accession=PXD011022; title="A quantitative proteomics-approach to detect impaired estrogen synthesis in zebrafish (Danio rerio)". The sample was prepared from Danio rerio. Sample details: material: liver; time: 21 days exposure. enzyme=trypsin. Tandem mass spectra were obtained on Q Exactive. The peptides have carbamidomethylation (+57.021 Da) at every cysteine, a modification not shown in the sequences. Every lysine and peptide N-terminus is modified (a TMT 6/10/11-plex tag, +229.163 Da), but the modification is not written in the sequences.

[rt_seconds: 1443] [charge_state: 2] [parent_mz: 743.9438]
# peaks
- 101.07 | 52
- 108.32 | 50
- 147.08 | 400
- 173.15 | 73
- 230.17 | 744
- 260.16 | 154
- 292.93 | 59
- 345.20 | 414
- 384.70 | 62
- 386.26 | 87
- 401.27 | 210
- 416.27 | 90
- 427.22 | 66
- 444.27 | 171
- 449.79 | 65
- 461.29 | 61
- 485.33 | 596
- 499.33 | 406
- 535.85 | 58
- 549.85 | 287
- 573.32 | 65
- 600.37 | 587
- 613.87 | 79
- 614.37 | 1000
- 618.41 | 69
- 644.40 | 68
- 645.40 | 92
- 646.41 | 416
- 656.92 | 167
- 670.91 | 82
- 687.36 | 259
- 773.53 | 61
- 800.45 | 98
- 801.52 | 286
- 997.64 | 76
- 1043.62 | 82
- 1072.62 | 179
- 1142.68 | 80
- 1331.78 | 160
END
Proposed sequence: DVKPVTEIQ - 99%
Modified residues: only the fixed ones
Calculated mass: 1485.8808 Da
Error: -5.2 ppm
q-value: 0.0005
Organism: Danio rerio
Residues whose order the peaks leave open: none
Ion assignments:
ion	m/z
imm(Q)	101.07
y1	147.08
tag ion	230.17
y2	260.16
b1	345.20
a2	416.27
internal-PVTE	427.22
b2	444.27
b4 2+	449.79
b5 2+	499.33
b6 2+	549.85
b7 2+	614.37
b8 2+	670.91
a3	773.53
b3	801.52
b5	997.64